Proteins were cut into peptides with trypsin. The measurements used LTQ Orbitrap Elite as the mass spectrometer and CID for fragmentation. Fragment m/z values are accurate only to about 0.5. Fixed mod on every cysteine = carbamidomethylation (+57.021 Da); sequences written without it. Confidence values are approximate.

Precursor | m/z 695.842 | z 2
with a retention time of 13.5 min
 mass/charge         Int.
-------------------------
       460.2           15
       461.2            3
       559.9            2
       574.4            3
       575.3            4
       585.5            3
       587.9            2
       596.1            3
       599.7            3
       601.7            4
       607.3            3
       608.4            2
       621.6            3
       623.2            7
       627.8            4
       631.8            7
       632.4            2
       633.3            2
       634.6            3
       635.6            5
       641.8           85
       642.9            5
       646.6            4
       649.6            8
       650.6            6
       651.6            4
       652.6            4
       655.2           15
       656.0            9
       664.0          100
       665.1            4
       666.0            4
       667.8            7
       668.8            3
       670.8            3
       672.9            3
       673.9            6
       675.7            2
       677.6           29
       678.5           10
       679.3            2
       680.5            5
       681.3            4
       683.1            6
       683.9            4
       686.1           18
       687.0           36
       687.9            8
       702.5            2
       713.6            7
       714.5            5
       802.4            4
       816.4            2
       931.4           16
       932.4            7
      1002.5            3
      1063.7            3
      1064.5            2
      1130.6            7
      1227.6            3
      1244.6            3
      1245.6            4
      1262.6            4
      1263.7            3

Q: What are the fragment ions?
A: p-H2O 2+ at 687.0 | b8 at 931.4 | y4 at 460.2 | b10 at 1130.6 | y11-NH3 at 1245.6 | y11 at 1262.6 | y7 at 802.4 | y5 at 575.3 | b11-NH3 at 1227.6 | y11 13C at 1263.7 | y4 13C at 461.2 | b9 at 1002.5 | b7 at 816.4 | b6 at 702.5

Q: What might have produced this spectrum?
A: {"KAQNM[+15.9949]INDAQNK": "99%"}

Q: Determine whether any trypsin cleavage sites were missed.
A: 1 missed, following K1.

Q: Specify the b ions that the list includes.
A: b6, b7, b8, b9 and b10.

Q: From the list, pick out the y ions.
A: y4, y5, y7 and y11.